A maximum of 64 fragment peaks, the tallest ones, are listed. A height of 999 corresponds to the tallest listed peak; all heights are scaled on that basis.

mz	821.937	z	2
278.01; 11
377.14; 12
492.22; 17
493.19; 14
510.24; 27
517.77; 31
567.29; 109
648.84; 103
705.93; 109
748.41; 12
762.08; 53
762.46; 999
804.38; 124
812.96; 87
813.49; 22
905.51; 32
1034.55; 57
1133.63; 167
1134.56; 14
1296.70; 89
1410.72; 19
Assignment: [TMTpro]-LVC[Carbamidomethyl]DIEVYNLT - high
Modifications: a TMTpro tag on the N-terminus and carbamidomethylation on C3; Molecular formula: C67[13C]7H120N14[15N]2O23S; Calculated monoisotopic mass: 1641.8608 Da; Explained intensity: 24%; Backbone bonds with an ion: 5 of 10; Precursor neutral mass: 1641.859 Da; Cleavage: one end was not made by the enzyme; Residues the ladder does not order: L1-I5, L10-T11
Explained peaks: 1133.63 b_7; 1296.70 b_8; 812.96 precursor-H2O²⁺; 1034.55 b_6; 905.51 b_5; 510.24 y_4; 1410.72 b_9; 492.22 y_4-H2O; 1134.56 b_7 isotope

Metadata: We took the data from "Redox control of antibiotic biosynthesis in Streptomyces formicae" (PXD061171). Species sampled: Streptomyces formicae. Sample details: material: whole-cell biomass; medium: SFM agar; time: 5 days growth. Proteins were cut into peptides with trypsin. Acquisition details: instrument Orbitrap Eclipse, fragmentation CID. Fragment masses are of low resolution, good to about 0.5 m/z.